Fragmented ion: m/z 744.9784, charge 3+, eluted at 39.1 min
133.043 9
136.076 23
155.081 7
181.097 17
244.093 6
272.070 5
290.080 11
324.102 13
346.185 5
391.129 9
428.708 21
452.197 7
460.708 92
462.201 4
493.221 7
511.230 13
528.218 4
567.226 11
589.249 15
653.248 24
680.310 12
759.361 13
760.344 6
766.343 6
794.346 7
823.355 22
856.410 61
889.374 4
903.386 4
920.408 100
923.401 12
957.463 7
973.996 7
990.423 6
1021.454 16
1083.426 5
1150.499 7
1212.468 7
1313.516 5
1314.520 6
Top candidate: YC(+57.02)KDINEC(+57.02)ETPGIC(+57.02)M(+15.99)NGR
Probability correct: 99%
Other contenders: none
Modified residues: carbamidomethylation on C2, carbamidomethylation on C8, carbamidomethylation on C14 and oxidation on M15
Calculated mass: 2231.9068 Da
Precursor error: +2.9 ppm
Share of listed intensity explained: 93%
Source protein: Fibrillin-1 (Fbn1, Q61554)
Protein positions: 612-629
Stretches of unproven order: Y1-C2, N16-R18
Assignments:
- immonium C(cam), 133.043
- immonium Y, 136.076
- internal PG, 155.081
- internal NE, 244.093
- internal EC(+57.02)-H2O, 272.070
- internal EC(+57.02), 290.080
- b2, 324.102
- y3, 346.185
- internal C(+57.02)ET, 391.129
- y8-CH4SO++, 428.708
- b3, 452.197
- y8++, 460.708
- b7++, 462.201
- y4, 493.221
- y9++, 511.230
- b4, 567.226
- y5-CH4SO, 589.249
- y5, 653.248
- b5, 680.310
- y7-CH4SO, 759.361
- y6, 766.343
- b6, 794.346
- y7, 823.355
- y8-CH4SO, 856.410
- y8-NH3, 903.386
- y8, 920.408
- b7, 923.401
- y9-CH4SO, 957.463
- y9, 1021.454
- b8, 1083.426
- y10, 1150.499
- b9, 1212.468
- b10, 1313.516
- b10 M+1, 1314.520

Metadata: Sample: Mus musculus. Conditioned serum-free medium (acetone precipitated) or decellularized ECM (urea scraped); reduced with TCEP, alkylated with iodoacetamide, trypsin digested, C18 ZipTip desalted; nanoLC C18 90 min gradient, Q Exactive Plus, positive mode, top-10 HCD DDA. Cleaved with trypsin. Fragmented using HCD.